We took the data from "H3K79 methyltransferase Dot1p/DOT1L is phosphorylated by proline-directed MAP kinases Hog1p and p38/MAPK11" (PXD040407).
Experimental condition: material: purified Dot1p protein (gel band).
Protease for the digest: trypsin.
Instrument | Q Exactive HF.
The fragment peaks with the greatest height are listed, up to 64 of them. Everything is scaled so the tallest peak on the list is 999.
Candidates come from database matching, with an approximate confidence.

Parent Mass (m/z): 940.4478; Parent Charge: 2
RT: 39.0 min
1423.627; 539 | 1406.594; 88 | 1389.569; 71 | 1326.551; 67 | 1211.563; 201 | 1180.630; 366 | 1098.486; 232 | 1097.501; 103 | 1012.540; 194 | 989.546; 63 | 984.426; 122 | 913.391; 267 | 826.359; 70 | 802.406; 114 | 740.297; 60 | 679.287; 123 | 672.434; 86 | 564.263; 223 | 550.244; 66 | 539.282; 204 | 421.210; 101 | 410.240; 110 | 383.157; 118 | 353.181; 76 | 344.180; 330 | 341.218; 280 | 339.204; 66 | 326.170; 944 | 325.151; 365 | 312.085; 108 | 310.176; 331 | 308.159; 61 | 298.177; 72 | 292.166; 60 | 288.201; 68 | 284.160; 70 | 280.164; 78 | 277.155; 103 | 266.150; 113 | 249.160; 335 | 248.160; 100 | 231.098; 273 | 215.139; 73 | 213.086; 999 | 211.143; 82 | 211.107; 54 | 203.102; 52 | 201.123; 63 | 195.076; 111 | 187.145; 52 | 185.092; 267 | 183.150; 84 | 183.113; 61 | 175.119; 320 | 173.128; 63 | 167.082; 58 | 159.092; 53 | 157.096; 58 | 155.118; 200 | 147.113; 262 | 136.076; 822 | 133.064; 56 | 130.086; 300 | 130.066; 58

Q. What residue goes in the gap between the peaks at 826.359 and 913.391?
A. The residue mass of serine (S) is 87.032, which matches the gap of 87.032.

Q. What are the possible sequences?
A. ETILPDLNASFDNSDTK
Confidence: 0.99

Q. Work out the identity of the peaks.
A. 213.086 -> b2-18; 326.170 -> b3-18; 1423.627 -> y13; 344.180 -> b3; 130.086 -> y1-17; 231.098 -> b2; 913.391 -> y8; 147.113 -> y1; 1098.486 -> y10; 564.263 -> y5; 1211.563 -> y11; 679.287 -> y6; 984.426 -> y9; 248.160 -> y2; 1406.594 -> y13-17; 183.150 -> int LP-28; 211.143 -> int LP; 215.139 -> int TI; 826.359 -> y7; 187.145 -> int TI-28; 203.102 -> a2

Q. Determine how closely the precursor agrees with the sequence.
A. Referenced to the computed m/z of 940.4496, the error is -1.9 ppm.